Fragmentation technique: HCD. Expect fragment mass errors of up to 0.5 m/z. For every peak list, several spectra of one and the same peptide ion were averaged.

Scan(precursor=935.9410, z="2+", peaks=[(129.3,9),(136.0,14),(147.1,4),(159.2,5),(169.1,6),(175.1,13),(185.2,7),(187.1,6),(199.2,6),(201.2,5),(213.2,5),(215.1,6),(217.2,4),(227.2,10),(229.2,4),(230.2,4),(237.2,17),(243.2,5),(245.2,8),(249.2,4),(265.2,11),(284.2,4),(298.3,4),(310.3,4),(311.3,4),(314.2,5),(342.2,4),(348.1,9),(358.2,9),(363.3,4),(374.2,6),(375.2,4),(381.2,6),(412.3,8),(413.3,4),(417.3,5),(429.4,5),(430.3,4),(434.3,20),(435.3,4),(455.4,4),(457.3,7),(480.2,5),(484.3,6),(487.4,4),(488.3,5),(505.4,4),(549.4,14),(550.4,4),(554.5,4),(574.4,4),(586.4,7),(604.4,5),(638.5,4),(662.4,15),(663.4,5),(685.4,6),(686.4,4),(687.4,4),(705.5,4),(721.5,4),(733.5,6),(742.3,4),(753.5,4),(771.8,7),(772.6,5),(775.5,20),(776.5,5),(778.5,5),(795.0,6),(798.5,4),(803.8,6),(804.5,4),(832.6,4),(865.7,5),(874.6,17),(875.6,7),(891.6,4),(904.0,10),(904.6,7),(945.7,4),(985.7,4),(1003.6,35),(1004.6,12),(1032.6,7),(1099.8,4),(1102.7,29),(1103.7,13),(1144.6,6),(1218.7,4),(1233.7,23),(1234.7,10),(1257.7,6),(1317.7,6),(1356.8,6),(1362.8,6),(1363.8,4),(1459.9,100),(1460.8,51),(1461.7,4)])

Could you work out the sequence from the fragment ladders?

Precursor neutral mass is 1869.867 Da (m/z 935.9410, charge state 2+).

y ions: C-terminus first, starting mass water plus a proton (19.018):
y1 175.1: +156.1 = R
y3 434.3: +259.2 = a mass that would fit C + R, or K/Q + M
y4 549.4: +115.1 = D
y5 662.4: +113.0 = L/I
y6 775.5: +113.1 = L/I
y7 874.6: +99.1 = V
y8 1003.6: +129.0 = E
y9 1102.7: +99.1 = V
y10 1233.7: +131.0 = M
y11 1362.8: +129.1 = E
y12 1459.9: +97.1 = P
Going from the last y ion to the whole peptide (MH+): 411.0 = a stretch that the mass alone does not identify

b ladder (N-terminus first), start = proton (1.007):
b2 265.2: +264.2 = a mass that would fit T + Y
b3 412.3: +147.1 = perhaps F, or M(+15.99)
b5 638.5: +226.2 = a mass that would fit E + P, or L/I + L/I

So far the sequence reads <264.2><147.1>PEMVEVLLD<259.2>R, with masses in place of the unread parts. Mass does not tell L from I, so L stands for either.

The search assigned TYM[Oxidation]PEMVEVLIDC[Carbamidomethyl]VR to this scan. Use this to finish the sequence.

TY accounts for the 264.2 gap (calc. 264.111).
M[Oxidation] accounts for the 147.1 gap (calc. 147.035).
C[Carbamidomethyl]V accounts for the 259.2 gap (calc. 259.099).
Its calculated mass is 1869.867 Da, and the precursor gives 1869.867.

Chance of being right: 99%
Peak annotations: 175.1 is y1, 434.3 is y3, 549.4 is y4, 662.4 is y5, 775.5 is y6, 874.6 is y7, 1003.6 is y8, 1102.7 is y9, 1233.7 is y10, 1362.8 is y11, 1459.9 is y12, 265.2 is b2, 412.3 is b3, 638.5 is b5, 417.3 is y3-17, 985.7 is y8-18, 237.2 is a2, 136.0 is imm. Y, 435.3 is y3 isotope, 550.4 is y4 isotope, 663.4 is y5 isotope, 776.5 is y6 isotope, 875.6 is y7 isotope, 1004.6 is y8 isotope, 1103.7 is y9 isotope, 1234.7 is y10 isotope, 1363.8 is y11 isotope, 1460.8 is y12 isotope